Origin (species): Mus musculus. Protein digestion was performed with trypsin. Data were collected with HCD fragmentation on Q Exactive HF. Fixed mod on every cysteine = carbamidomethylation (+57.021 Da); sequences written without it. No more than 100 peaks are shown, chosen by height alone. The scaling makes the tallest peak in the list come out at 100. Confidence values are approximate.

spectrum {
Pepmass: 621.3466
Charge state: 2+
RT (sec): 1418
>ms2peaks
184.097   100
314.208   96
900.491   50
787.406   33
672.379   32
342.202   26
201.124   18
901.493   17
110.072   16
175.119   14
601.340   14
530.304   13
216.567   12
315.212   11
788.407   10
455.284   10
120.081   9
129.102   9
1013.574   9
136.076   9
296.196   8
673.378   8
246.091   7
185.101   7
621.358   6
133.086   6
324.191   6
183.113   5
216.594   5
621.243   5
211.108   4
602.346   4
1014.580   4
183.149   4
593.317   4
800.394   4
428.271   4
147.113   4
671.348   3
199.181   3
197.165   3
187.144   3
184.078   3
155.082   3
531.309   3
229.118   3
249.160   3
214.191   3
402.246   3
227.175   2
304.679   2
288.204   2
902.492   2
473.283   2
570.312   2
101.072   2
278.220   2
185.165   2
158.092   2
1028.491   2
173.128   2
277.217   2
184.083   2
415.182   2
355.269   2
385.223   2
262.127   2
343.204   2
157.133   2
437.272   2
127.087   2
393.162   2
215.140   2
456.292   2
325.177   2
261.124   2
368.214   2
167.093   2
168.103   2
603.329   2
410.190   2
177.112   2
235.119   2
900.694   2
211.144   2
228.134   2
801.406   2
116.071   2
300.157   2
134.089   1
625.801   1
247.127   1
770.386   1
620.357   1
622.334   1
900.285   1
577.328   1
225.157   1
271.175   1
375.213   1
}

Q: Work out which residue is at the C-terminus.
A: Arginine, symbol R.

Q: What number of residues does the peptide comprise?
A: The peptide is 11 residues long.

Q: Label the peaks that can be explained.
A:
ion	m/z
y1	175.119
y2	288.204
y3	402.246
y4	473.283
y5	530.304
y6	601.340
y7	672.379
y8	787.406
y9	900.491
y10	1013.574
b2	342.202
b3	455.284
b4	570.312
y1-NH3	158.092
y2-NH3	271.175
y3-NH3	385.223
y8-NH3	770.386
b2-H2O	324.191
b2-NH3	325.177
b3-H2O	437.272
a1	201.124
a2	314.208
internal-LL-CO	199.181
internal-LL	227.175
internal-NL	228.134
internal-LD	229.118
internal-LDA	300.157
a2 isotope	315.212
b2 isotope	343.204
y5 isotope	531.309
y6 isotope	602.346
y7 isotope	673.378
y8 isotope	788.407
y9 isotope	901.493
y9 2nd isotope	902.492
y10 isotope	1014.580

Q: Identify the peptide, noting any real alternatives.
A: K[+100.0160]LLDAAGANLR, 0.99

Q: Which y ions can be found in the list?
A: y1, y2, y3, y4, y5, y6, y7, y8, y9 and y10.

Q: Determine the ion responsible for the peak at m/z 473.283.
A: The peak at m/z 473.283 is assigned to y4, which represents the last 4 residues (ANLR), charge 1+.